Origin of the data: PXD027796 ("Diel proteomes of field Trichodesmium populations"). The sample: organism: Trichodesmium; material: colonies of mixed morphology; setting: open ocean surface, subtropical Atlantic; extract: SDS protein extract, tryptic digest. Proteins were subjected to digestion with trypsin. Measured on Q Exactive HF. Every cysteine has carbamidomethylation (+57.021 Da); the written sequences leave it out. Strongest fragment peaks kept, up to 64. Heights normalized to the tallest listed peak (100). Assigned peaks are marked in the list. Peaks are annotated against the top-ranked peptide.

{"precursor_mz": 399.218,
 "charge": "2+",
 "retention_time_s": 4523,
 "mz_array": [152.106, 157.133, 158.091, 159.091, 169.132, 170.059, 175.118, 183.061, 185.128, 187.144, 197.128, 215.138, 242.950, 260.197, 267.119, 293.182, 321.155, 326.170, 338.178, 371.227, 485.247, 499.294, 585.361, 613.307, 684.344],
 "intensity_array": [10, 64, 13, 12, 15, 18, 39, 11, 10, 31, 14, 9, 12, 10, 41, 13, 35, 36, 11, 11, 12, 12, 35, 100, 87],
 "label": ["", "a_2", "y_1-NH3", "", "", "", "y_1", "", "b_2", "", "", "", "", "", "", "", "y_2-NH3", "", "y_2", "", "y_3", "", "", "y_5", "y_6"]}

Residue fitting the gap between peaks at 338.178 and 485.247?
The gap comes to 147.069. The residue that fits is phenylalanine (F), residue mass 147.068.

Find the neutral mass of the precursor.
The expression (m/z − 1.00728) × 2 evaluates to 796.421 Da.

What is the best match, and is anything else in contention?
LAGAFYR
Match confidence: 0.95

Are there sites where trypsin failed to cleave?
Zero.

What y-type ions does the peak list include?
y1, y2, y3, y5 and y6.